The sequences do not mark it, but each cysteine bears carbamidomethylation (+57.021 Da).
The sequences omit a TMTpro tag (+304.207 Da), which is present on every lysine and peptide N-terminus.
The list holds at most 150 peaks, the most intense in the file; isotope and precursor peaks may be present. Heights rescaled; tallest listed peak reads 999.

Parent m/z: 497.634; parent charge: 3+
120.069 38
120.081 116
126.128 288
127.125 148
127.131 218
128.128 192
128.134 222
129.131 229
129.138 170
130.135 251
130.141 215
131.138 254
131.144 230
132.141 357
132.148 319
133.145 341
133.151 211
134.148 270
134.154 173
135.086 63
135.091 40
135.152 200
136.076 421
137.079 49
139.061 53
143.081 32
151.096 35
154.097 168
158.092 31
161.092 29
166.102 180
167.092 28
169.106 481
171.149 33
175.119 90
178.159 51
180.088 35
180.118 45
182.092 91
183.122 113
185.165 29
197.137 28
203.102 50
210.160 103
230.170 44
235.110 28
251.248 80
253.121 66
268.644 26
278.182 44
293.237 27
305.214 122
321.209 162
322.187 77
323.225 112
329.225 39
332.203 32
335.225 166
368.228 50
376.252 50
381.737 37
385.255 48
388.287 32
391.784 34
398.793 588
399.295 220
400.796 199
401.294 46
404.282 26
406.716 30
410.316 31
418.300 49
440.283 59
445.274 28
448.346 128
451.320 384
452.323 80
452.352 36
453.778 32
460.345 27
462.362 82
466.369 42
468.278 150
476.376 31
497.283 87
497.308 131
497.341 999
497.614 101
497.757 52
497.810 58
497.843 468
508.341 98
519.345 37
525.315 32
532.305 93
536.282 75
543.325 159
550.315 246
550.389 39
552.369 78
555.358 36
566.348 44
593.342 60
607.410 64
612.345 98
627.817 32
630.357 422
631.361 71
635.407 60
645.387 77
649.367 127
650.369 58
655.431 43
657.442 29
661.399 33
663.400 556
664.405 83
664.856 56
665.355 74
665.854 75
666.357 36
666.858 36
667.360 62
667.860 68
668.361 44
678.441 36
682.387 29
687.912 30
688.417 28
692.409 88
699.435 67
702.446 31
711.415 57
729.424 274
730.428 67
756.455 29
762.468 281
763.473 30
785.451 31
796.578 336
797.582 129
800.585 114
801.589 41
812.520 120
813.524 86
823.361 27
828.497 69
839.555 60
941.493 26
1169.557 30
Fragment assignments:
- 663.400: b4
- 630.357: y6
- 132.141: reporter
- 133.145: reporter
- 132.148: reporter
- 126.128: reporter
- 762.468: b5
- 729.424: y7
- 134.148: reporter
- 131.138: reporter
- 130.135: reporter
- 550.315: b3
- 131.144: reporter
- 129.131: reporter
- 128.134: reporter
- 127.131: reporter
- 130.141: reporter
- 133.151: reporter
- 135.152: reporter
- 128.128: reporter
- 134.154: reporter
- 129.138: reporter
- 543.325: y5
- 127.125: reporter
- 305.214: tag ion
- 612.345: y6-H2O
- 532.305: b3-H2O
- 175.119: y1
- 664.405: b4 isotope
- 645.387: b4-H2O
- 631.361: y6 isotope
- 828.497: y8
- 730.428: y7 isotope
- 635.407: a4
- 711.415: y7-H2O
- 368.228: y3-NH3
- 376.252: b1
- 385.255: y3
- 525.315: y5-H2O
- 158.092: y1-NH3
- 763.473: b5 isotope
- 445.274: b2-H2O
Best match: ASSIVVSGTPIR (very strong, 99%)
Formula: C59[13C]7H116N16[15N]2O20
Matched intensity: 42%
Backbone bonds with an ion: 8 of 11
Protein: Fumarylacetoacetase (Fah, P35505)
Position in protein: 163-174

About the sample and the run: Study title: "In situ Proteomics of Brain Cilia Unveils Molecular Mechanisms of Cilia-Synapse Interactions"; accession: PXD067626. The origin of the sample is Mus musculus. Proximity biotinylation with an Arl13b-TurboID knock-in mouse was used to map the proteome of primary cilia in brain and compare it with kidney cilia. Streptavidin-enriched biotinylated proteins from TurboID and control tissues were quantified by multiplexed TMTpro proteomics after high-pH fractionation. Recorded for this sample: extract: streptavidin-enriched biotinylated proteins; fraction: fraction 9. Protease used: trypsin. Fragmentation type: HCD.